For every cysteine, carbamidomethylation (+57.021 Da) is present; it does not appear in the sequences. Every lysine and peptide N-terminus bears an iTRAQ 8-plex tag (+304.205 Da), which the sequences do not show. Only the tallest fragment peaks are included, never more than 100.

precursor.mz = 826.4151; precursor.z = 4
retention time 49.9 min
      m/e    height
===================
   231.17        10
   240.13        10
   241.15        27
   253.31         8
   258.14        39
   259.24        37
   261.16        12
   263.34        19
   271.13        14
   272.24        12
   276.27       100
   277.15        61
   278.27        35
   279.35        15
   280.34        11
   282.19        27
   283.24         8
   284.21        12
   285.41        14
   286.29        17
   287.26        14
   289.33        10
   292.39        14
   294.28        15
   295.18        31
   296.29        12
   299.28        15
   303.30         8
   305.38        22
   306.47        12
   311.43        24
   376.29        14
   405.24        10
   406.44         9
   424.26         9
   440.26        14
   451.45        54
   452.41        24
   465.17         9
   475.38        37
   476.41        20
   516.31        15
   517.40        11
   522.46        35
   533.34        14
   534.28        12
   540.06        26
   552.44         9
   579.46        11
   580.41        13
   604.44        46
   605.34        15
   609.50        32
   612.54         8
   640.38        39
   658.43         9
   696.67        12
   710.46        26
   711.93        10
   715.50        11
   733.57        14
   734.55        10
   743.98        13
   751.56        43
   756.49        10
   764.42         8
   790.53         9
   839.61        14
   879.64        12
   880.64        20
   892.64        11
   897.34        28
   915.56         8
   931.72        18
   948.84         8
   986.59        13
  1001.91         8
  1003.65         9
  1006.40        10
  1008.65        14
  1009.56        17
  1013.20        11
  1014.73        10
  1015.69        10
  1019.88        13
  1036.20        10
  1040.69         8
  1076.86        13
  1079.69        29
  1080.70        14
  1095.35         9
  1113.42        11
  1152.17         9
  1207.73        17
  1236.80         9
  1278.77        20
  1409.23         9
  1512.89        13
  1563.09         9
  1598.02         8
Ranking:
1) AVEFQEAQAYADDNSLLFM[+15.9949]ETSAK 0.99
Chemical formula: C131[13C]14H224N34[15N]2O49S | Calculated monoisotopic mass: 3301.6274 Da | Bond coverage: 17 of 23 | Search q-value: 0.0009 | Neutral mass: 3301.631 Da | Residues whose order the peaks leave open: D12-F18
Annotated peaks:
y3²⁺ 305.38
b1 376.29
y1 451.45
b2 475.38
y2 522.46
b3 604.44
b3 13C 605.34
y3 609.50
y4 710.46
b4 751.56
y5 839.61
b5 879.64
y14²⁺ 931.72
y6 986.59
b6 1008.65
y15²⁺ 1013.20
b7 1079.69
b7 13C 1080.70
b8 1207.73
b9 1278.77
b11 1512.89

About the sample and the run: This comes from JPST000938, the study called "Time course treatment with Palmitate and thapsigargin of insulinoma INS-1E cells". Organism of origin: Rattus rattus. Recorded for this sample: material: INS-1E insulinoma cells; strain: INS-1E. Proteins were subjected to digestion with trypsin. MS/MS on LTQ Orbitrap Velos, fragmentation by CID. Expect fragment mass errors of up to 0.5 m/z.